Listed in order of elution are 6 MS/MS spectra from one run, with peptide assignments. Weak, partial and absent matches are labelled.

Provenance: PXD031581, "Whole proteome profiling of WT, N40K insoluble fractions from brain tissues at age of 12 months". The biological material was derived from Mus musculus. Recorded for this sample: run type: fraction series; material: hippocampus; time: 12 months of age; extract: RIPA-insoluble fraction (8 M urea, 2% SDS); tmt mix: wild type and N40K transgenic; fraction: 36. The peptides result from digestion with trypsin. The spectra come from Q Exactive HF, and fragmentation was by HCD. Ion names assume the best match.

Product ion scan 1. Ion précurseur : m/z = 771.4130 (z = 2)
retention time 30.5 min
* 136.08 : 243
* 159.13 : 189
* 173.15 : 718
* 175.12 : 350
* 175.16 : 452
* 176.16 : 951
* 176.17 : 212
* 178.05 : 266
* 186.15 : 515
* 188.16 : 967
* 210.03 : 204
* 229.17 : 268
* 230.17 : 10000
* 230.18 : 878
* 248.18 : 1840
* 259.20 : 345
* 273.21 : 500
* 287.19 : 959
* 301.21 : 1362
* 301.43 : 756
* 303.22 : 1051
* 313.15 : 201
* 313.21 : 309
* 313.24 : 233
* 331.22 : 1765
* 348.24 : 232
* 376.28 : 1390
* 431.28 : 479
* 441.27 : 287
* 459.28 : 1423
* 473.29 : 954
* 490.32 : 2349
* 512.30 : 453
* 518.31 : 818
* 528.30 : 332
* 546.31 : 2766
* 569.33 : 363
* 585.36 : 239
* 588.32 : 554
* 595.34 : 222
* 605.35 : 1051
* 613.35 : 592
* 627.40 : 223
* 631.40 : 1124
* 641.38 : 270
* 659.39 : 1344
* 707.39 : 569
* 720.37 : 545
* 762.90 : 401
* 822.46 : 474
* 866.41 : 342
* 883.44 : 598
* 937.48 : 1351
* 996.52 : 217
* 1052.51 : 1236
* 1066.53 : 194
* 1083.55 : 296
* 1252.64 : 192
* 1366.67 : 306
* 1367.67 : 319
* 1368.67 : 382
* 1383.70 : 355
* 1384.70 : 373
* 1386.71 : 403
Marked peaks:
* 490.32 = y2 +K(+229.16)N
* 605.35 = y3 +D
* 720.37 = y4 +D
* 883.44 = y5 +Y
* 996.52 = y6 +I
* 1083.55 = y7 +S
* 331.22 = b1 +(+229.16)-T
* 459.28 = b2 +Q
* 546.31 = b3 +S
* 659.39 = b4 +I
* 822.46 = b5 +Y
* 937.48 = b6 +D
* 1052.51 = b7 +D
* 473.29 = y2-NH3
* 588.32 = y3-NH3
* 866.41 = y5-NH3
* 1066.53 = y7-NH3
* 441.27 = b2-H2O
* 528.30 = b3-H2O
* 641.38 = b4-H2O
* 303.22 = a1
* 431.28 = a2
* 518.31 = a3
* 631.40 = a4
* 762.90 = precursor-NH3 2+
* 136.08 = Y immonium
* 230.17 = tag ion
Interpretation: (+229.16)-TQSIYDDK(+229.16)N
Match confidence: 0.99
Alternative assignments: none close

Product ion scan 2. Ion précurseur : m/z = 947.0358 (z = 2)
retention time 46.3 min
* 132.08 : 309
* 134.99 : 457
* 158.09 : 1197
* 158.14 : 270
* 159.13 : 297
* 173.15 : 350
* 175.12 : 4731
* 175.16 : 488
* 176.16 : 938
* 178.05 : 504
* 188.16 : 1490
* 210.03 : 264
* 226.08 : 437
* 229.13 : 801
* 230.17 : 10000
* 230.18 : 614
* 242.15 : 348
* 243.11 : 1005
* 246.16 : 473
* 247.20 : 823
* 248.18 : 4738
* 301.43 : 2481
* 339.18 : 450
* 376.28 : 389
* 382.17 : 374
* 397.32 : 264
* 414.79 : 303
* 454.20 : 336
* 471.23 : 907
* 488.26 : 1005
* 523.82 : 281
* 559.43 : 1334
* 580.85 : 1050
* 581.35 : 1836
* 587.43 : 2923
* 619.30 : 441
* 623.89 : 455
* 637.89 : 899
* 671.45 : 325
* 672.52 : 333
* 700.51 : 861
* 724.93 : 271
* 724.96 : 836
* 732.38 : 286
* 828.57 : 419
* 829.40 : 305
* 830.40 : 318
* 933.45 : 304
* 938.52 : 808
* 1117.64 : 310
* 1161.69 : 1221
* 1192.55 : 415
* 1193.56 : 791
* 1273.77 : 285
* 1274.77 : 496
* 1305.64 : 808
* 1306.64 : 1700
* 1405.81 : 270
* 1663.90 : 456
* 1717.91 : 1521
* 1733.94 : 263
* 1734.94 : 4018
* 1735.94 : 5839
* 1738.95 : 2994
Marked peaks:
* 175.12 = y1 +R
* 246.16 = y2 +A
* 488.26 = y4 +NQ
* 619.30 = y5 +M
* 732.38 = y6 +L
* 933.45 = y8 +SN
* 1192.55 = y10 +QM
* 1305.64 = y11 +I
* 587.43 = b1 +(+229.16)-K(+229.16)
* 700.51 = b2 +I
* 828.57 = b3 +Q
* 580.85 = b6 2+ +MSN
* 1273.77 = b7 +L
* 158.09 = y1-NH3
* 229.13 = y2-NH3
* 471.23 = y4-NH3
* 829.40 = y7-NH3
* 559.43 = a1
* 672.52 = a2
* 230.17 = tag ion
* 581.35 = b6 2+ iso1
* 830.40 = y7-NH3 iso1
* 1193.56 = y10 iso1
* 1274.77 = b7 iso1
* 1306.64 = y11 iso1
Interpretation: (+229.16)-K(+229.16)IQMSNLMNQAR selected as M+1
Match confidence: 0.99
Alternative assignments: none close

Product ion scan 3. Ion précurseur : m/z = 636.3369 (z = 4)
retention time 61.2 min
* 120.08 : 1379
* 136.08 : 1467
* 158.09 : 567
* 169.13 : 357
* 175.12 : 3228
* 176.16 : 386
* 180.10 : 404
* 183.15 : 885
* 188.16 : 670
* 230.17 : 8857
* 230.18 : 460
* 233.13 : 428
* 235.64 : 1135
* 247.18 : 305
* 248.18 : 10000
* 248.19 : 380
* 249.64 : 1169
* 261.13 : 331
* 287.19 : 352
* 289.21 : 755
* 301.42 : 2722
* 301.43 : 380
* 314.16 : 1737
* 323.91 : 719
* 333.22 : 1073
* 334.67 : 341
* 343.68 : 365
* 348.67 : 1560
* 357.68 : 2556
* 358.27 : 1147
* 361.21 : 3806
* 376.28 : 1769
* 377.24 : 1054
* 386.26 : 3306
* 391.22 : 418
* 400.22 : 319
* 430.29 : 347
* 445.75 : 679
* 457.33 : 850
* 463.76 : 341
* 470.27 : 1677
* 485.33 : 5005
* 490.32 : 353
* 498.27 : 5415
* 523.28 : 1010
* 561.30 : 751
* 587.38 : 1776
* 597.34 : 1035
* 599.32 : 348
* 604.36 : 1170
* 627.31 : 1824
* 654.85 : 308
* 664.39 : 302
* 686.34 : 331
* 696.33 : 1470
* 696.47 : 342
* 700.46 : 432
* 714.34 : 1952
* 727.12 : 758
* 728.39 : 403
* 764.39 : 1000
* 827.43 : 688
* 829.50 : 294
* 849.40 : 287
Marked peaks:
* 376.28 = y1 +K(+229.16)
* 490.32 = y2 +N
* 604.36 = y3 +N
* 764.39 = y4 +C(+57.02)
* 361.21 = b1 +(+229.16)-M
* 498.27 = b2 +H
* 249.64 = b2 2+
* 627.31 = b3 +E
* 314.16 = b3 2+
* 714.34 = b4 +S
* 357.68 = b4 2+
* 358.27 = y1-H2O
* 696.33 = b4-H2O
* 348.67 = b4-H2O 2+
* 333.22 = a1
* 470.27 = a2
* 599.32 = a3
* 120.08 = F immonium
* 230.17 = tag ion
Interpretation: (+229.16)-MHESMK(+229.16)LFDSIC(+57.02)NNK(+229.16) selected as M+1
Match confidence: 0.99
Alternative assignments: none close

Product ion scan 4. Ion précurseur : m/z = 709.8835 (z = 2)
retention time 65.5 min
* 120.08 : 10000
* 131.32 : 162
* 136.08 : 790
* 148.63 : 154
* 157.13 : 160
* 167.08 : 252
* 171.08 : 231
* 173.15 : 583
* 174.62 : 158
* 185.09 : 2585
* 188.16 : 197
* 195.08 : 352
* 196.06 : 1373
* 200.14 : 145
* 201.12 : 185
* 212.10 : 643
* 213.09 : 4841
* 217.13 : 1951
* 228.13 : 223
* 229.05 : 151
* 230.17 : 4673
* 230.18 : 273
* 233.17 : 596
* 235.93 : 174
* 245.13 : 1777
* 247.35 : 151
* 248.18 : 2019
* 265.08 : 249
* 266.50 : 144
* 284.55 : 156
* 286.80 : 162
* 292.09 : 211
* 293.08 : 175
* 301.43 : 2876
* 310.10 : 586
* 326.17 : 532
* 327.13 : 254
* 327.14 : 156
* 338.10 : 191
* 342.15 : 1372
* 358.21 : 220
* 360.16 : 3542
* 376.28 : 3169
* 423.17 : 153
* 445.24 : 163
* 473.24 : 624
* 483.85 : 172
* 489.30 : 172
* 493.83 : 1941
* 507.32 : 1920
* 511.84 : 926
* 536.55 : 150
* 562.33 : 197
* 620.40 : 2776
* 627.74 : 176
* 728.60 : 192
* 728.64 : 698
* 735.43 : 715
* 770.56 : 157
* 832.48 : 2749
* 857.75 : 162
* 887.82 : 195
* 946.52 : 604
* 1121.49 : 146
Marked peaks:
* 376.28 = y1 +K(+229.16)
* 507.32 = y2 +M
* 620.40 = y3 +L
* 735.43 = y4 +D
* 832.48 = y5 +P
* 946.52 = y6 +N
* 213.09 = b2 +DP
* 360.16 = b3 +F
* 473.24 = b4 +L
* 489.30 = y2-H2O
* 195.08 = b2-H2O
* 342.15 = b3-H2O
* 185.09 = a2
* 445.24 = a4
* 200.14 = int. LN-CO
* 212.10 = int. NP
* 217.13 = int. PF-CO
* 228.13 = int. LN
* 245.13 = int. PF
* 326.17 = int. PDL
* 327.13 = int. NPD
* 358.21 = int. PFL
* 120.08 = F immonium
* 230.17 = tag ion
Interpretation: DPFLNPDLMK(+229.16)
Match confidence: 0.99
Alternative assignments: none close

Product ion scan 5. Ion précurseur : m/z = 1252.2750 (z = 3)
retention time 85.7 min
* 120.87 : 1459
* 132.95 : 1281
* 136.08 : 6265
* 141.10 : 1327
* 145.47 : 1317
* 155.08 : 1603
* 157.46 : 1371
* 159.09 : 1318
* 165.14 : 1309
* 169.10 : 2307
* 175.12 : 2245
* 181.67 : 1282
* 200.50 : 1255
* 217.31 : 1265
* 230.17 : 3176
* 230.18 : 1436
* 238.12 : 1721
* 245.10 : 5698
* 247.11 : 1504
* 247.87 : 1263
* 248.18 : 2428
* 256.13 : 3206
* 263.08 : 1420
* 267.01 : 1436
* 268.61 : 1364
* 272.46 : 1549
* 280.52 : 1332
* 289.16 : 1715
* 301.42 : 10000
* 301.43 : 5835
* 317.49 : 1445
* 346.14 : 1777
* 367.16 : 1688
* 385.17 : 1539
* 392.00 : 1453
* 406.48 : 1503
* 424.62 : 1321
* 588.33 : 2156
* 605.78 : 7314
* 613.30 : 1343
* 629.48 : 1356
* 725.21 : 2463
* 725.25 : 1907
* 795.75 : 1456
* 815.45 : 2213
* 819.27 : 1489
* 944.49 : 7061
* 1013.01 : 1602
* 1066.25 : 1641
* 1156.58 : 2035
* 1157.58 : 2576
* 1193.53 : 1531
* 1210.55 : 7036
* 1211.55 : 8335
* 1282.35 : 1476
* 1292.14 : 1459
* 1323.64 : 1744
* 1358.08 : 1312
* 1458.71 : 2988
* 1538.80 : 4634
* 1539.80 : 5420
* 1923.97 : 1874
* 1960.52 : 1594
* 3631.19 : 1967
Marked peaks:
* 175.12 = y1 +R
* 289.16 = y2 +N
* 815.45 = y7
* 944.49 = y8 +E
* 1156.58 = y10 +PD
* 1538.80 = y14
* 588.33 = b3 +(+229.16)-RSD
* 1210.55 = b8
* 605.78 = b8 2+
* 1323.64 = b9 +I
* 1193.53 = b8-NH3
* 346.14 = int. MTP(+15.99)
* 385.17 = int. GTEP
* 136.08 = Y immonium
* 159.09 = W immonium
* 230.17 = tag ion
* 1157.58 = y10 iso1
* 1211.55 = b8 iso1
* 1539.80 = y14 iso1
Interpretation: (+229.16)-RSDSYQEDIYPMTP(+15.99)GTEPALTPDEWLGGINR selected as M+1
Match confidence: 0.55
Alternative assignments: (+229.16)-RSDSYQEDIYPM(+15.99)TPGTEPALTPDEWLGGINR selected as M+1 (0.30)
Localization is not certain.

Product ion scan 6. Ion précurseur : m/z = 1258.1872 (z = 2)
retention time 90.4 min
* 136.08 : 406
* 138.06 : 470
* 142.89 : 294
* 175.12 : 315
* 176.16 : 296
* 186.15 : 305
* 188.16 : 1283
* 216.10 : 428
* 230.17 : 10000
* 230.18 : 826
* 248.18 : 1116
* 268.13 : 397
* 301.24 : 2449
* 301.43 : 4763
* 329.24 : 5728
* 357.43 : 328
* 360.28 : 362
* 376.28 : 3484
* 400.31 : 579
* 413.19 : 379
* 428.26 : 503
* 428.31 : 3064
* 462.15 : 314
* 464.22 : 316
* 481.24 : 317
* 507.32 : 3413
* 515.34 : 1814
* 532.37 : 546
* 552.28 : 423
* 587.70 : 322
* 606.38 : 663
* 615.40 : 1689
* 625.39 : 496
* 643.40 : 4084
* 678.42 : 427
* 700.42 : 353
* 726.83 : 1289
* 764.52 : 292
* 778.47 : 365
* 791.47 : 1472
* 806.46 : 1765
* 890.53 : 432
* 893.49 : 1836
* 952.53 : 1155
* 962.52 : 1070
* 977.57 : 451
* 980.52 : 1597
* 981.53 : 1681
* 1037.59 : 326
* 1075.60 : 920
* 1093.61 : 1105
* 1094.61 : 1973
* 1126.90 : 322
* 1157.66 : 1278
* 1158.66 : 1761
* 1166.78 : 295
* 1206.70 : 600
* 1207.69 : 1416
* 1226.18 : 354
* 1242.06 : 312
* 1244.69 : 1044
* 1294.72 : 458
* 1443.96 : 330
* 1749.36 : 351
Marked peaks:
* 376.28 = y1 +K(+229.16)
* 507.32 = y2 +M
* 606.38 = y3 +V
* 791.47 = y5 +NA
* 890.53 = y6 +V
* 977.57 = y7 +S
* 329.24 = b1 +(+229.16)-V
* 428.31 = b2 +V
* 515.34 = b3 +S
* 643.40 = b4 +Q
* 806.46 = b5 +Y
* 893.49 = b6 +S
* 980.52 = b7 +S
* 1093.61 = b8 +L
* 1206.70 = b9 +L
* 1157.66 = y9-CH4SO
* 1244.69 = y10-CH4SO
* 625.39 = b4-H2O
* 962.52 = b7-H2O
* 1075.60 = b8-H2O
* 301.24 = a1
* 400.31 = a2
* 615.40 = a4
* 778.47 = a5
* 952.53 = a7
* 216.10 = int. SQ
* 136.08 = Y immonium
* 230.17 = tag ion
* 981.53 = b7 iso1
* 1094.61 = b8 iso1
* 1158.66 = y9-CH4SO iso1
* 1207.69 = b9 iso1
Interpretation: (+229.16)-VVSQYSSLLSPM(+15.99)SVNAVMK(+229.16) selected as M+1
Match confidence: 0.80
Alternative assignments: (+229.16)-VVSQYSSLLSP(+15.99)MSVNAVMK(+229.16) selected as M+1 (0.15)
Localization is not certain.